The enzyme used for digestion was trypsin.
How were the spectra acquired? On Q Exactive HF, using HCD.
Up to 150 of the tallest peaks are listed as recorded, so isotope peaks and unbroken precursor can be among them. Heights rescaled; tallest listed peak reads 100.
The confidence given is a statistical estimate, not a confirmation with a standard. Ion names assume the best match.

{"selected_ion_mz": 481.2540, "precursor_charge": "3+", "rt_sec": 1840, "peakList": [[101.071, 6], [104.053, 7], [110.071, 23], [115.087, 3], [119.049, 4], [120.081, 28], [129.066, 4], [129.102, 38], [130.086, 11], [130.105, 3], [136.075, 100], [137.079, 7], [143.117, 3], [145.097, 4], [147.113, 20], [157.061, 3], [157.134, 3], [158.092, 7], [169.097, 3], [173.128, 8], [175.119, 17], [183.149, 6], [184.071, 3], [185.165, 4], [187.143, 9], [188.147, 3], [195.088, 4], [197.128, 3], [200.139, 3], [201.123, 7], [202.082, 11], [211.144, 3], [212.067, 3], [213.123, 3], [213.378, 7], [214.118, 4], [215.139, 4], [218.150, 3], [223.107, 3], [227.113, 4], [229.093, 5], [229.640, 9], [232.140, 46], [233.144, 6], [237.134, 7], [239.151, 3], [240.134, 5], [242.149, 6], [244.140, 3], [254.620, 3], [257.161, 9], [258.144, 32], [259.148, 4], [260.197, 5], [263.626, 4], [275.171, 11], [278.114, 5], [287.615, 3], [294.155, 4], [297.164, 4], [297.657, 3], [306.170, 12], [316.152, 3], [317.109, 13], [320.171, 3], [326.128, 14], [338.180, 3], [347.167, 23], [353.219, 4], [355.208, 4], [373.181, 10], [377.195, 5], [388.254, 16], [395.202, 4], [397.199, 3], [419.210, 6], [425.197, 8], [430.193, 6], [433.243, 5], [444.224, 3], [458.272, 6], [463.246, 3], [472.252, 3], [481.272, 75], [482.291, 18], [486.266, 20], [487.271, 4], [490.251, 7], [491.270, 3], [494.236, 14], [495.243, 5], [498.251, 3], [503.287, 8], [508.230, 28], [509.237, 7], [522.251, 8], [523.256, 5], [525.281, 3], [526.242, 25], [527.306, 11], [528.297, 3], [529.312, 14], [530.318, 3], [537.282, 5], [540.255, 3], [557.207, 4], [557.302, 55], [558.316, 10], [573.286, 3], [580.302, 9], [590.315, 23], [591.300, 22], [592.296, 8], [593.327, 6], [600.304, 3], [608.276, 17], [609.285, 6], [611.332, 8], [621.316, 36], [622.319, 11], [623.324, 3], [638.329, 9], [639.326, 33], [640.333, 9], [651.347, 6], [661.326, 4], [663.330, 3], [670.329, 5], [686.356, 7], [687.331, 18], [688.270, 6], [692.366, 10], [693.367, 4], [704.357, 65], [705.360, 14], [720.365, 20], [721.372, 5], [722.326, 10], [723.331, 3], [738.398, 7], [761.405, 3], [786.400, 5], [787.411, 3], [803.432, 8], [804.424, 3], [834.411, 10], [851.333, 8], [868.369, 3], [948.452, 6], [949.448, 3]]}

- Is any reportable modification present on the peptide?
  Nope.

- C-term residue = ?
  Lysine, i.e. K.

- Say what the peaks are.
    101.071 Imm-Q
  104.053 Imm-M
  110.071 Imm-H
  129.102 y1-H2O
  130.086 y1-NH3
  130.105 y1-H2O M+1
  147.113 y1
  254.620 b5-H2O^2
  257.161 y2-H2O
  258.144 y2-NH3
  259.148 y2-NH3 M+1
  263.626 b5^2
  275.171 y2
  294.155 int(GHV)
  316.152 int(SDL)
  317.109 int(NSD)
  320.171 b6^2
  326.128 b3
  338.180 int(HVT)
  388.254 y3
  395.202 int(GHVT)
  397.199 a4
  425.197 b4
  430.193 int(NSDL)
  498.251 a5
  503.287 y4
  508.230 b5-H2O
  509.237 b5-H2O M+1
  526.242 b5
  573.286 y5-NH3
  590.315 y5
  611.332 a6
  621.316 b6-H2O
  622.319 b6-H2O M+1
  623.324 b6-H2O M+2
  639.326 b6
  640.333 b6 M+1
  687.331 y6-NH3
  704.357 y6
  705.360 y6 M+1
  721.372 precursor^2
  738.398 b7
  786.400 y7-NH3
  787.411 y7-NH3 M+1
  803.432 y7

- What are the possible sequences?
  MGHVTIVNSDLQK (confidence 0.99)
Probable co-eluting peptide: SREIAYNNFDGR (3+, m/z 481.23): y1 175.119, y2 232.140, b2 244.140, y3 347.167, b3 373.181, b4 486.266, y4 494.236, b5 557.302, y5 608.276, b6 720.365, y6 722.326, b7 834.411, b8 948.452